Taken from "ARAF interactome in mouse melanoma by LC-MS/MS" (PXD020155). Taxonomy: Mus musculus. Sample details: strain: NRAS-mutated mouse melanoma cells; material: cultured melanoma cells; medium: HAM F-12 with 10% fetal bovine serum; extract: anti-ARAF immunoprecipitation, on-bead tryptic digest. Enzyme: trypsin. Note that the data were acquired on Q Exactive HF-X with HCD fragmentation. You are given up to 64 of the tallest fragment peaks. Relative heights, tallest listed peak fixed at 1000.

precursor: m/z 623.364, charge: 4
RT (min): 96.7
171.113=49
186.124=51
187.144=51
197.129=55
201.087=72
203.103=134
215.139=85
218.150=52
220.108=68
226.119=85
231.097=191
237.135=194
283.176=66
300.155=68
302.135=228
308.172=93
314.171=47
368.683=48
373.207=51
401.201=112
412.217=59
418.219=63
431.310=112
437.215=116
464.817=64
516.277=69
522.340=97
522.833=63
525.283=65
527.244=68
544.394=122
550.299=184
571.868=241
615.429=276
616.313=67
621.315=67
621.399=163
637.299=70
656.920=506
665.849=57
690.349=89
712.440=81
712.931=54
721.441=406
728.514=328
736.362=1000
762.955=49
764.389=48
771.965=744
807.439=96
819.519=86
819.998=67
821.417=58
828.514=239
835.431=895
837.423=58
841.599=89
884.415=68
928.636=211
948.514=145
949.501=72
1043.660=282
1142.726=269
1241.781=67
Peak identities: 431.310 [y3], 544.394 [y4], 615.429 [y5], 728.514 [y6], 841.599 [y7], 928.636 [y8], 464.817 [y8++], 1043.660 [y9], 1142.726 [y10], 571.868 [y10++], 621.399 [y11++], 656.920 [y12++], 721.441 [y13++], 771.965 [y14++], 828.514 [y15++], 237.135 [b2], 308.172 [b3], 437.215 [b4], 550.299 [b5], 736.362 [b7], 368.683 [b7++], 835.431 [b8], 418.219 [b8++], 948.514 [b9], 525.283 [b10++], 712.440 [y13-H2O++], 712.931 [y13-NH3++], 762.955 [y14-H2O++], 819.998 [y15-NH3++], 516.277 [b10-H2O++], 665.849 [b13-H2O++], 807.439 [a8], 171.113 [int. AV], 187.144 [int. LT-CO], 197.129 [int. LT-H2O], 201.087 [int. AE], 203.103 [int. TE-CO], 215.139 [int. LT], 231.097 [int. TE], 300.155 [int. LAD], 302.135 [int. TEA], 314.171 [int. AEL], 401.201 [int. TEAV]
Match: VHAELADVLTEAVVDSILAIRKK (very high, 99%)
Mods: none
Elemental formula: C111H192N30O34
Calculated monoisotopic mass: 2489.4217 Da
Share of listed intensity explained: 86%
Neutral mass: 2489.427 Da